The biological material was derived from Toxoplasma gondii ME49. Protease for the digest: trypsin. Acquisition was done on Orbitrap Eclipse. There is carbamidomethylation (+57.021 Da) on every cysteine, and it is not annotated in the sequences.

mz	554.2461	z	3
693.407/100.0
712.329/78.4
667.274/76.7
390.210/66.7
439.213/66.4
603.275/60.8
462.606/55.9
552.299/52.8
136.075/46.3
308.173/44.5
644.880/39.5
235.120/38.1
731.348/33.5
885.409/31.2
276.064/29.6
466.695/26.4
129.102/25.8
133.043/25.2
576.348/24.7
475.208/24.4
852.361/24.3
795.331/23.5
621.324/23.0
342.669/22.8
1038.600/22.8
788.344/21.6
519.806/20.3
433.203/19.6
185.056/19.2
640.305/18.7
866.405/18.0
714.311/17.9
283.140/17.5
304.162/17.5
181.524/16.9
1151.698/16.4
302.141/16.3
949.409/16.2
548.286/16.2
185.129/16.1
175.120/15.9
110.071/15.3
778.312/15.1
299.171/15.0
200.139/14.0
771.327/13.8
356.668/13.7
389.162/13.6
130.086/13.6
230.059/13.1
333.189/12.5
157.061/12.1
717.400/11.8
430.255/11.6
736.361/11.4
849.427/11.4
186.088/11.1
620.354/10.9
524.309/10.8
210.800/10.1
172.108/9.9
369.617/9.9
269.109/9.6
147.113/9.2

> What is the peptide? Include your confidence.
1) AVHMICPGQSM[Oxidation]EER [secure, 99%]

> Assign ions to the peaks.
110.071 imm. H; 133.043 imm. C(cam); 175.120 y1; 283.140 PGQ internal; 304.162 y2; 308.173 b3; 356.668 b6++; 389.162 y6-H2O++; 433.203 y3; 439.213 b4; 466.695 y8-NH3++; 475.208 y8++; 552.299 b5; 603.275 y5-CH4SO; 667.274 y5; 712.329 b6; 778.312 y6-NH3; 795.331 y6; 852.361 y7; 866.405 b8; 885.409 y8-CH4SO; 949.409 y8

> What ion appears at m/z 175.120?
The signal at m/z 175.120 corresponds to y1, namely the last residue (R), charge 1+.

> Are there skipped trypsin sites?
There are none.

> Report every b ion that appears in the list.
b3, b4, b5, b6 and b8.